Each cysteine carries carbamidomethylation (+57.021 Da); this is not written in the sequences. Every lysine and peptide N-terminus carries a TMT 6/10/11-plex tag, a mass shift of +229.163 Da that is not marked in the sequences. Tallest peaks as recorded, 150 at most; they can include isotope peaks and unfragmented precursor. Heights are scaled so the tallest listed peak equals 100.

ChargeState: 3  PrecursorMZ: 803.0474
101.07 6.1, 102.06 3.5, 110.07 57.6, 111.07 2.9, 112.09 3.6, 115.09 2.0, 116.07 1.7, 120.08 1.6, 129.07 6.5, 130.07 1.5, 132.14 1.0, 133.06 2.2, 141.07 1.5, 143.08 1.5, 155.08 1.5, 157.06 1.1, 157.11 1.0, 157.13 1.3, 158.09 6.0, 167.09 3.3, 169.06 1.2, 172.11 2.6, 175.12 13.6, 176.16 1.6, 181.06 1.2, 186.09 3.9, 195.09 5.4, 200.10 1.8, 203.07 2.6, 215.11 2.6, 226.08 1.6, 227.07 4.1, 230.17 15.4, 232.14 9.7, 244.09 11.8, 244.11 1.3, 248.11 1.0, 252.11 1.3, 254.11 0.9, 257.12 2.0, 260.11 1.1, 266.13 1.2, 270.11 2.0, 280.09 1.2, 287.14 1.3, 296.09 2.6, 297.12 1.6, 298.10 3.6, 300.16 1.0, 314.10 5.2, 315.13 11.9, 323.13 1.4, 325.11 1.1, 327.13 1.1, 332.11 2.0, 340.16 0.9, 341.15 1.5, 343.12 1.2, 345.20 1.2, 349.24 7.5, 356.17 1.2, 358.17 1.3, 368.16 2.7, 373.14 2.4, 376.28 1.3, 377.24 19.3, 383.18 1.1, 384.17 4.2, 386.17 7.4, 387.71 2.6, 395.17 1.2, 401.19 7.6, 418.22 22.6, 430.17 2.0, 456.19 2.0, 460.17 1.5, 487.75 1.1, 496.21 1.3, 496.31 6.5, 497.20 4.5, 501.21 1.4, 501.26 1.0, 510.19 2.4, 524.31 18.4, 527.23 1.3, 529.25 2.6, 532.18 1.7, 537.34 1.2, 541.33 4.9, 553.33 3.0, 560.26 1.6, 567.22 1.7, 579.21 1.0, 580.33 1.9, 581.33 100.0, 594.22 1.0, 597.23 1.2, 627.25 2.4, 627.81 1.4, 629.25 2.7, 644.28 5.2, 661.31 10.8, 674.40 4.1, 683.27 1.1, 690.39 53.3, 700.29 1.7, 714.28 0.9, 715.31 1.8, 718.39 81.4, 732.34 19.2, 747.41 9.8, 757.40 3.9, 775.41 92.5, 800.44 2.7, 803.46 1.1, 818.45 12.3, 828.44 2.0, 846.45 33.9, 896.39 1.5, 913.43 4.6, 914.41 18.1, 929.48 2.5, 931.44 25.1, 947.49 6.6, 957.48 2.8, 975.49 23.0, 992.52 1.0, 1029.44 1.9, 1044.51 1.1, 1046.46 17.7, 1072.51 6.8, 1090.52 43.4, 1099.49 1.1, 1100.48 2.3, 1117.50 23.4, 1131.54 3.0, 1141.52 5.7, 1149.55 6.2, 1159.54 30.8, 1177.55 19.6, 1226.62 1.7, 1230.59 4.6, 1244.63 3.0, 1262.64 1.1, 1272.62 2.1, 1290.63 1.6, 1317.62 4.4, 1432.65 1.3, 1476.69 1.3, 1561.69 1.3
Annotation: 175.12 (y1 +R), 232.14 (y2 +G), 418.22 (y3 +W), 661.31 (y5 +NE), 732.34 (y6 +A), 931.44 (y8 +QA), 1046.46 (y9 +D), 1117.50 (y10 +A), 1230.59 (y11 +L), 1317.62 (y12 +S), 1432.65 (y13 +D), 1561.69 (y14 +E), 377.24 (b1 +F), 524.31 (b2 +F), 581.33 (b3 +G), 718.39 (b4 +H), 775.41 (b5 +G), 846.45 (b6 +A), 975.49 (b7 +E), 1090.52 (b8 +D), 1177.55 (b9 +S), 1290.63 (b10 +L), 1476.69 (b12 +AD), 157.11 (y1-18), 158.09 (y1-17), 215.11 (y2-17), 401.19 (y3-17), 529.25 (y4-18), 644.28 (y5-17), 715.31 (y6-17), 913.43 (y8-18), 914.41 (y8-17), 1029.44 (y9-17), 1099.49 (y10-18), 1100.48 (y10-17), 757.40 (b5-18), 828.44 (b6-18), 957.48 (b7-18), 1072.51 (b8-18), 1159.54 (b9-18), 1272.62 (b10-18), 349.24 (a1), 496.31 (a2), 553.33 (a3), 690.39 (a4), 747.41 (a5), 818.45 (a6), 947.49 (a7), 1149.55 (a9), 1262.64 (a10), 115.09 (AA-28 internal), 129.07 (GA internal), 143.08 (AA internal), 167.09 (GH-28 internal), 172.11 (QA-28 internal), 186.09 (AN internal), 195.09 (GH internal), 200.10 (QA internal), 203.07 (DS internal), 244.09 (DQ internal), 244.11 (WG internal), 252.11 (GHG internal), 257.12 (AAN internal), 266.13 (HGA internal), 300.16 (LAD internal), 314.10 (EDS-18 internal), 315.13 (ADQ internal), 332.11 (EDS internal), 373.14 (GAED internal), 386.17 (ADQA internal), 395.17 (HGAE internal), 430.17 (NEW internal), 501.21 (ANEW internal), 101.07 (imm. Q), 102.06 (imm. E), 110.07 (imm. H), 112.09 (imm. R-17), 120.08 (imm. F), 230.17 (whole tag), 111.07 (imm. H 13C)
Call: FFGHGAEDSLADQAANEWGR, almost certain, 99%
Modified residues: only the fixed ones; Chemical formula: C103[13C]4H152N29[15N]O34; Precursor error: +0.5 ppm; Intensity explained: 88%; Backbone bonds with an ion: 17 of 19; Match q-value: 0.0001; Protein match: Serum amyloid A-1 protein (SAA1, P0DJI8); Residues: 86-105; Taxon: Homo sapiens; Residues the ladder does not order: Q13-A14, N16-E17

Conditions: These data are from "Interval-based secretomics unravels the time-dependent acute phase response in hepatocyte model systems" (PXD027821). Organism: Homo sapiens. The study measures time-resolved protein secretion of the hepatocyte cell lines HepG2 and HepaRG after acute-phase stimulation with IL1b or IL6, using short serum-free collection windows over several days. It also tests ADAM and matrix metalloprotease inhibitors, such as TAPI-0, for their effect on cell surface shedding. Samples were multiplexed with TMT labels. Recorded for this sample: material: secretome (cell culture supernatant). Proteins were subjected to digestion with trypsin. Recorded on Q Exactive.